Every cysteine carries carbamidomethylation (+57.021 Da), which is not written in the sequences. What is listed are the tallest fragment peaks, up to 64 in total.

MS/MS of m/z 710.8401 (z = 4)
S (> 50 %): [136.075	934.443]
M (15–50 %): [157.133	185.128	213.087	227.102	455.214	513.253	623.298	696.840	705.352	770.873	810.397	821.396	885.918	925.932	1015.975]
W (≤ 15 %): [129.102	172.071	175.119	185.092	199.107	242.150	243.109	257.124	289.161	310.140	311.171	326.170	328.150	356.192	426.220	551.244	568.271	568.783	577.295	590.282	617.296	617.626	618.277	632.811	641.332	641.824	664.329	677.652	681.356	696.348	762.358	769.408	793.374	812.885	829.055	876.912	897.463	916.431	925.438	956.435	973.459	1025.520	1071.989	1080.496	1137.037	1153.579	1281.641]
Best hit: LAGNPDIEYPETMQQQQQQKSHGGR, 99%
Precursor mass error: +0.2 ppm | Intensity explained: 92% | Protein's organism: Glycine max | Order not fixed by the main ion series: L1-A2, P5-D6, Q19-K20
Identified fragments: 136.075 [Y immonium], 157.133 [a2+], 172.071 [internal GN], 175.119 [y1+], 185.092 [internal PD-CO], 185.128 [b2+], 199.107 [internal PE-CO], 213.087 [internal PD], 227.102 [internal PE], 242.150 [b3+], 243.109 [internal AGN], 257.124 [internal QQ], 289.161 [y3+], 310.140 [internal PET-H2O], 326.170 [internal PDI], 328.150 [internal PET], 356.192 [b4+], 426.220 [y4+], 455.214 [internal PDIE], 513.253 [y5+], 551.244 [b6-NH3+], 568.271 [b6+], 568.783 [y10-NH3++], 577.295 [y10++], 618.277 [internal PDIEY], 623.298 [y16+++], 632.811 [y11-NH3++], 664.329 [b7-NH3+], 677.652 [y17+++], 681.356 [b7+], 696.348 [y12-H2O++], 696.840 [y12-NH3++], 705.352 [y12++], 762.358 [y13-NH3++], 769.408 [y7+], 770.873 [y13++], 793.374 [b8-NH3+], 810.397 [b8+], 812.885 [y14-NH3++], 821.396 [y14++], 829.055 [y21+++], 876.912 [y15-H2O++], 885.918 [y15++], 897.463 [y8+], 925.438 [y16-H2O++], 925.932 [y16-NH3++], 934.443 [y16++], 956.435 [b9-NH3+], 973.459 [b9+], 1015.975 [y17++], 1025.520 [y9+], 1071.989 [y18-NH3++], 1080.496 [y18++], 1137.037 [y19++], 1153.579 [y10+], 1281.641 [y11+]

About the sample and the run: Experimental condition: organism: Glycine max; material: soybean protein isolate; extract: alkaline extraction, acid precipitation, soluble at pH 7.2, ultrafiltration 3 kDa. Proteolysis was carried out with trypsin. The peptide ions were fragmented by HCD; the mass spectrometer was Orbitrap Exploris 480.